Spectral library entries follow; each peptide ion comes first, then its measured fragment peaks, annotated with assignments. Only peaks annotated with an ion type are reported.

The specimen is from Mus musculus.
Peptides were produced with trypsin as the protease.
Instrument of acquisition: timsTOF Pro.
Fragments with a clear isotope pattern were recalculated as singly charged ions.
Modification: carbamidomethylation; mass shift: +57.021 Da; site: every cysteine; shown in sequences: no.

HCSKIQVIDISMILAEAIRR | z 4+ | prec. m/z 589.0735
1387.769,100 = y12
1500.858,85 = y13
1159.649,62 = y10
1599.912,49 = y14
1272.730,42 = y11
1081.537,37 = b9
608.295,33 = b5-H2O
715.417,32 = y6
828.504,31 = y7
1727.984,25 = y15
298.093,17 = b2
536.819,16 = y9^2
609.273,15 = b5-NH3
332.160,14 = int ISM
628.361,14 = y11-NH3^2
513.220,13 = b4
626.375,12 = y5-H2O
495.218,12 = b4-H2O
626.313,12 = b5
377.685,10 = b6^2
Confidence: 0.99